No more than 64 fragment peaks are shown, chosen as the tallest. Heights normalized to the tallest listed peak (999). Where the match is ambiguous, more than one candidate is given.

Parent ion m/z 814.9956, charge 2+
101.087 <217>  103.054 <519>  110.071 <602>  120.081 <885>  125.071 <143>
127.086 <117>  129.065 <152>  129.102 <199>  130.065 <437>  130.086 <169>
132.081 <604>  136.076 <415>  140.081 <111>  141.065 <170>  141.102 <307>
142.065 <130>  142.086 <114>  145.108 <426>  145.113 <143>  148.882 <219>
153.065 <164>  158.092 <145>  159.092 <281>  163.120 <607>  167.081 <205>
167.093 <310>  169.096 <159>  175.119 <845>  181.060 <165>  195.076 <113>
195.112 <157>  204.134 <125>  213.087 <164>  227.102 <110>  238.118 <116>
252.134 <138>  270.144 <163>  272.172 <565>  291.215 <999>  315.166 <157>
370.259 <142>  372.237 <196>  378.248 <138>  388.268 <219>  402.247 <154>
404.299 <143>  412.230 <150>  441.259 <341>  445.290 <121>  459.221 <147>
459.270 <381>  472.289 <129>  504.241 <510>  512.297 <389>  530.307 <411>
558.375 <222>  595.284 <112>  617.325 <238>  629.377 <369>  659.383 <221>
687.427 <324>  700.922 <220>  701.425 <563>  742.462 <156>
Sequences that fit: {"(itraq4)-LGGSAVISLEGK(itraq4)PL": "very strong"}
Chemical formula: C68[13C]6H129N17[15N]2O21; Calculated mass: 1627.9752 Da; Precursor mass error: +0.9 ppm; Explained intensity: 15%; Backbone bonds with an ion: 7 of 13; Organism: Homo sapiens; Order not fixed by the main ion series: L1-G3, S8-E10, G11-K12, P13-L14
Labelled peaks:
| m/z | ion |
|---|---|
| 530.307 | b5 |
| 512.297 | b5-H2O |
| 459.270 | b4 |
| 629.377 | b6 |
| 441.259 | b4-H2O |
| 558.375 | y4 |
| 700.922 | b12^2 |
| 372.237 | b3 |
| 742.462 | b7 |

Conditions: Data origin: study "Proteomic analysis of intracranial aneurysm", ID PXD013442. The analysed material came from Homo sapiens. Recorded for this sample: material: brain vessel tissue; groups in itraq mix: control and three intracranial aneurysm subgroups (pooled). Digestion of the proteins employed trypsin. Which instrument and fragmentation? LTQ Orbitrap and HCD.